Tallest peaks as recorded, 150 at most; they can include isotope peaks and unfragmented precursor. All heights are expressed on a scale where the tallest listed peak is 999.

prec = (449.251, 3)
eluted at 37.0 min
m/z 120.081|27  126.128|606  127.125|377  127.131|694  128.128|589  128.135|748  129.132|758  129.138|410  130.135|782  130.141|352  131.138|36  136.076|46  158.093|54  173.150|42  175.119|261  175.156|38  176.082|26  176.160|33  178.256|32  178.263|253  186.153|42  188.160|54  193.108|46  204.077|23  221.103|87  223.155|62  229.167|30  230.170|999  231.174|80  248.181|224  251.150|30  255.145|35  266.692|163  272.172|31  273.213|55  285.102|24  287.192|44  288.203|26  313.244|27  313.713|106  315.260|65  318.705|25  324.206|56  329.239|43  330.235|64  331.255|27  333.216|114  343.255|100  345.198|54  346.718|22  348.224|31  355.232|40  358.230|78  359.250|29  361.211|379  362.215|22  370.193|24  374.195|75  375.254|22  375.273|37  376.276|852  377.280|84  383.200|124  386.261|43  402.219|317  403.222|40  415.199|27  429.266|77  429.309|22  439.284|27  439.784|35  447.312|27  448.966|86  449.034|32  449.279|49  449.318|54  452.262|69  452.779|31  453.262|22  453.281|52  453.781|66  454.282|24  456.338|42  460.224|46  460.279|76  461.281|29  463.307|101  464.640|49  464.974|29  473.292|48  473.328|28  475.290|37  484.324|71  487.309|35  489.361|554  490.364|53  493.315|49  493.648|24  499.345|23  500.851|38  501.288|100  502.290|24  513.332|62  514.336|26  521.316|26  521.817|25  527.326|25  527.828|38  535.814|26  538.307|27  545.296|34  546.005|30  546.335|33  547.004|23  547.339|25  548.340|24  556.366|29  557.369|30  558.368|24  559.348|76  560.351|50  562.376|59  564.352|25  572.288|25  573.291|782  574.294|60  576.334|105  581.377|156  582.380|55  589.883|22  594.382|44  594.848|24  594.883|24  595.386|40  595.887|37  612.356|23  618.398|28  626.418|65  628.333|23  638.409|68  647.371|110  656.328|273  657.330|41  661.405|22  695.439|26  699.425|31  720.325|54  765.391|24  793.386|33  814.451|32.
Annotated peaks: 376.276 = y1+, 489.361 = y2+, 626.418 = y3+, 313.713 = y3++, 361.211 = b1+, 573.291 = b3+, 720.325 = b4+, 359.250 = y1-NH3+, 656.328 = b4-CH4SO+, 793.386 = b5-CH4SO+, 333.216 = a1+, 545.296 = a3+, 230.170 = cleaved tag, 126.128 = reporter ion, 127.125 = reporter ion, 127.131 = reporter ion, 128.128 = reporter ion, 128.135 = reporter ion, 129.132 = reporter ion, 129.138 = reporter ion, 130.135 = reporter ion, 130.141 = reporter ion, 131.138 = reporter ion, 231.174 = cleaved tag isotope, 362.215 = b1+ isotope, 377.280 = y1+ isotope, 490.364 = y2+ isotope, 574.294 = b3+ isotope, 657.330 = b4-CH4SO+ isotope
Suggested sequence: (+229.16)-MPDM(+15.99)HIK(+229.16) - good
Bond coverage: 5 of 6 | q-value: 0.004 | Order taken from the database: P2-D3

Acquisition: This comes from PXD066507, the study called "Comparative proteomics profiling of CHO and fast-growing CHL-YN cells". Taxonomy: Cricetulus griseus. Cleaved with trypsin. Instrument used: Orbitrap Fusion Lumos. Fragmentation used: HCD.